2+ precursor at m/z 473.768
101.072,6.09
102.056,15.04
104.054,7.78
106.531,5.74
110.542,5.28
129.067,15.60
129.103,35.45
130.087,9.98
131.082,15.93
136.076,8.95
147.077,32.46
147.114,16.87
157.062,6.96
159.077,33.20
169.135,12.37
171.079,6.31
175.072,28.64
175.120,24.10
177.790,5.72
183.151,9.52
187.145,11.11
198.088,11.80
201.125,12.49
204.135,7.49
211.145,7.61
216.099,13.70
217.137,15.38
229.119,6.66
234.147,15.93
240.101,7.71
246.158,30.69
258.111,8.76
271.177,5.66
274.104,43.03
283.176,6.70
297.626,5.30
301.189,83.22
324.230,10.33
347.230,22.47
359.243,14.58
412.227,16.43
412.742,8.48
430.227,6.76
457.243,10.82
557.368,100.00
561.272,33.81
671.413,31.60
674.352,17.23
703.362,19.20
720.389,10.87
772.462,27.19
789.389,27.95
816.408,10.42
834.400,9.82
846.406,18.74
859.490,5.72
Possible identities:
1) SSTNPILSK (0.99)
PTMs: none
Intensity explained: 35%
Backbone bonds with an ion: 7 of 8
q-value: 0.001
From protein: Pilus assembly protein (C3Y92_02210, A0A4P6HGP1)
Location: 63-71
Peak identities: 557.37 is y(5) | 129.10 is y(1)-18 | 147.08 is a(2) | 671.41 is y(6) | 175.07 is b(2) | 772.46 is y(7) | 347.23 is y(3) | 147.11 is y(1) | 234.15 is y(2) | 324.23 is internal PIL | 130.09 is y(1)-17 | 258.11 is b(3)-18 | 157.06 is b(2)-18 | 859.49 is y(8)
Probably mixed in: TGDIMEPGK (2+), giving 159.08 is b(2) | 204.14 is y(2) | 274.10 is b(3) | 301.19 is y(3) | 561.27 is y(5) | 789.39 is y(7) | 846.41 is y(8)

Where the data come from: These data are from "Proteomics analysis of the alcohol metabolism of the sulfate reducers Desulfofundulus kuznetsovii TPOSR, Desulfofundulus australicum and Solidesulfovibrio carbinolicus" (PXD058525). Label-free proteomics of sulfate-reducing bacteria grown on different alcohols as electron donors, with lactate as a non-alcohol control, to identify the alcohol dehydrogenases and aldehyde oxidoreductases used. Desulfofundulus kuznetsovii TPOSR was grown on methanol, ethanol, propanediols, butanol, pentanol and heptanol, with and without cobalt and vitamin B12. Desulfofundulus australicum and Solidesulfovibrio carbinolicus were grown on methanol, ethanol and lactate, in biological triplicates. The enzyme used for digestion was trypsin. Data were collected with HCD fragmentation on Orbitrap Exploris 480.